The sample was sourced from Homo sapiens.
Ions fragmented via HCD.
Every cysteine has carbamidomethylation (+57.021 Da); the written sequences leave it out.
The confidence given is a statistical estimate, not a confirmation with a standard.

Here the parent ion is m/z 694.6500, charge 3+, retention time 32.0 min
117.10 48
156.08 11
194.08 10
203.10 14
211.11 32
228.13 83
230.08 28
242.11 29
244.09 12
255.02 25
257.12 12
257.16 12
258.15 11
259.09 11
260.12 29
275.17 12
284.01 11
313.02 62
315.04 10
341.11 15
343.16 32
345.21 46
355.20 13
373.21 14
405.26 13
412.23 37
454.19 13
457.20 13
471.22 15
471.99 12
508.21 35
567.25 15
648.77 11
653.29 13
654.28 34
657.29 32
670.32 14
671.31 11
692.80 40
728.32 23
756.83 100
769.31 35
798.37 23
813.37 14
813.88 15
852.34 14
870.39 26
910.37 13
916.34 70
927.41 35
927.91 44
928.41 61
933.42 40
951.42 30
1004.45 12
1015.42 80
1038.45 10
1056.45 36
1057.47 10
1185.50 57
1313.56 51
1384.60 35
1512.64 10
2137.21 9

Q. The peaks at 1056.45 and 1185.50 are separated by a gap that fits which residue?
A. For a gap of 129.05, the match is glutamate (E), with residue mass 129.04.

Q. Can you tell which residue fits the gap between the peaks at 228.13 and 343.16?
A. Taking the difference yields 115.03, in agreement with aspartate (D), residue mass 115.03.

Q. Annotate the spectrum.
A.
y2 +QK	275.17
y3 +H	412.23
y5 +EE	670.32
y6 +Q	798.37
y7 +E	927.41
y8 +E	1056.45
y9 +E	1185.50
y11 +GA	1313.56
y11(2+)	657.29
y12 +A	1384.60
y12(2+)	692.80
y13(2+) +A	728.32
y14 +G	1512.64
y14(2+)	756.83
y15(2+) +L	813.37
y16(2+) +N	870.39
y17(2+) +D	927.91
b2 +VQ	228.13
b3 +D	343.16
b4 +N	457.20
y2-H2O	257.16
y2-NH3	258.15
y5-NH3	653.29
y7-NH3	910.37
y8-H2O	1038.45
y11-NH3(2+)	648.77
b2-NH3	211.11
DN internal	230.08
QD internal	244.09
GAAG internal	257.12
EE internal	259.09
QDNL internal	471.22
y17(2+) M+1	928.41

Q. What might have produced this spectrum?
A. VQDNLGAAGAEEEQEEHQK
How sure: almost certain